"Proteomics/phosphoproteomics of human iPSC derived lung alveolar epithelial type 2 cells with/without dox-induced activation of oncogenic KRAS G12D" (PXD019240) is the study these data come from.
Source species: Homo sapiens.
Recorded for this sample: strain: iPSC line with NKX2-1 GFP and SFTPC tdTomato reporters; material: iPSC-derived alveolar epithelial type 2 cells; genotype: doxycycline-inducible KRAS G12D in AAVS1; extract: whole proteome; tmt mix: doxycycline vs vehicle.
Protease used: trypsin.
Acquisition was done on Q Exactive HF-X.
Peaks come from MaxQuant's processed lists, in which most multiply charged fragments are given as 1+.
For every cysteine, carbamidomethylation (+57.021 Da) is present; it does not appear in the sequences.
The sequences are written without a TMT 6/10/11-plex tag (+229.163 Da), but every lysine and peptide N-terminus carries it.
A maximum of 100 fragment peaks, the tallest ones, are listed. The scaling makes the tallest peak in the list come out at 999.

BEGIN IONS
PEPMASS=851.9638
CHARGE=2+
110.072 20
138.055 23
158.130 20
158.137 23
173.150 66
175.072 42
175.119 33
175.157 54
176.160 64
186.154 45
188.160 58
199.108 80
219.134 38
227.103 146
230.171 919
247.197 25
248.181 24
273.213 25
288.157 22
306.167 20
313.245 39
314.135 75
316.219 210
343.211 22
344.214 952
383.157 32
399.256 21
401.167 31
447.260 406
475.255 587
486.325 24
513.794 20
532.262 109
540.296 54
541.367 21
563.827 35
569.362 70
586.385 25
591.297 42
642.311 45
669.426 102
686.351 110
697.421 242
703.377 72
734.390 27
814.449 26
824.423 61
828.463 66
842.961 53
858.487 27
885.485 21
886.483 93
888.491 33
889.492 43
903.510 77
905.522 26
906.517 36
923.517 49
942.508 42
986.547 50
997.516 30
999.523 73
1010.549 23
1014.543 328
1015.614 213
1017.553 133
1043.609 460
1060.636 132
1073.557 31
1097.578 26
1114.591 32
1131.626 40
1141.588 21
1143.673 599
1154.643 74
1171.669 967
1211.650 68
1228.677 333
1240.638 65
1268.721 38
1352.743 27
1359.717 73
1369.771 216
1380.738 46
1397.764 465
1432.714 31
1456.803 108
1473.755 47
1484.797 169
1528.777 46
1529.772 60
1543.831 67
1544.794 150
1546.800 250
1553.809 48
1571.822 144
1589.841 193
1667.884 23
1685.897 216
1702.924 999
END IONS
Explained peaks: 175.072 is int(SS), 199.108 is int(PE-CO), 219.134 is y2, 227.103 is int(PE), 230.171 is whole tag, 288.157 is y3-H2O, 306.167 is y3, 314.135 is int(PES), 316.219 is a1, 344.214 is b1, 401.167 is int(PESS), 447.260 is a2, 475.255 is b2, 486.325 is int(KQ), 513.794 is b5-NH3++, 532.262 is y5, 569.362 is int(PNK), 642.311 is y6-H2O, 686.351 is b4, 697.421 is int(PNKQ), 734.390 is b9-NH3++, 842.961 is prec-H2O++, 923.517 is int(PNKQPE), 1015.614 is a5, 1043.609 is b5, 1114.591 is y8-NH3, 1131.626 is y8, 1143.673 is a6, 1154.643 is b6-NH3, 1171.669 is b6, 1211.650 is y9-NH3, 1228.677 is y9, 1268.721 is b7, 1359.717 is y10, 1369.771 is a8, 1380.738 is b8-NH3, 1397.764 is b8, 1456.803 is a9, 1484.797 is b9, 1543.831 is a10, 1553.809 is b10-H2O, 1571.822 is b10, 1702.924 is prec
Putative peptide: NMPNKQPESSL
Confidence in the match: 99%
Mods: only the fixed ones
Theoretical neutral mass: 1701.9126 Da
Precursor mass error: +0.3 ppm
Intensity explained: 73%
Backbone bonds with an ion: 10 of 10
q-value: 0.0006
Protein's organism: Homo sapiens
Neutral mass: 1701.913 Da
Residues whose order the peaks leave open: none